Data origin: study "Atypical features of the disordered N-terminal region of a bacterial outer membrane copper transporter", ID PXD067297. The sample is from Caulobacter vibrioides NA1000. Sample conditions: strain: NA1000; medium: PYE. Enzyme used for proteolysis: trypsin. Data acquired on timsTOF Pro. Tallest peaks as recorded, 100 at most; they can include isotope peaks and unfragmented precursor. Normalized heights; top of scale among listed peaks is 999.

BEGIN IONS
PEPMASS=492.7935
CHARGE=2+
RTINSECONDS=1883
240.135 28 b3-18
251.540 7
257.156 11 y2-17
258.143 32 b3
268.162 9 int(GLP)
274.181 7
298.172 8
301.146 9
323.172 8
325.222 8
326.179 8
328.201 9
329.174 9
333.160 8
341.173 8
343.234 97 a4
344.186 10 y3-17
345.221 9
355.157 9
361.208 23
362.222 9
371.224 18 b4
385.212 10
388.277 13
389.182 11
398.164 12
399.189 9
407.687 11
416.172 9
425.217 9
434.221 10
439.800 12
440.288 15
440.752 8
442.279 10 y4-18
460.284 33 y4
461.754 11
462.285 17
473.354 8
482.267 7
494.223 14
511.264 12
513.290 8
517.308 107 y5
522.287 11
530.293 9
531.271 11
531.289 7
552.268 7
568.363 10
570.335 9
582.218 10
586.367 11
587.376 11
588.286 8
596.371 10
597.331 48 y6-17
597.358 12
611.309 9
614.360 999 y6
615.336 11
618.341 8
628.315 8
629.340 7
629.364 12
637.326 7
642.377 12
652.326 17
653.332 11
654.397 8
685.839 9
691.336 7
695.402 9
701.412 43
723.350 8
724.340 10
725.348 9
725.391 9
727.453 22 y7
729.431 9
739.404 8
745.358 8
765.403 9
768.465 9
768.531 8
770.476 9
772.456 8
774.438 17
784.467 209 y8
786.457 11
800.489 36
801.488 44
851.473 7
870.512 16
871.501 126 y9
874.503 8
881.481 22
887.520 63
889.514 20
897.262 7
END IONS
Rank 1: LSGLPGVSVR
Est. probability: 99%
Other contenders: none
Modifications: none | Formula: C43H77N13O13 | Precursor mass error: -4.0 ppm | Intensity explained: 64% | Protein: ATP phosphoribosyltransferase (hisG, B8H5P6) | Residues: 43-52 | Protein's organism: Caulobacter vibrioides | Observed mass: 983.572 Da | Order not fixed by the main ion series: V7-R10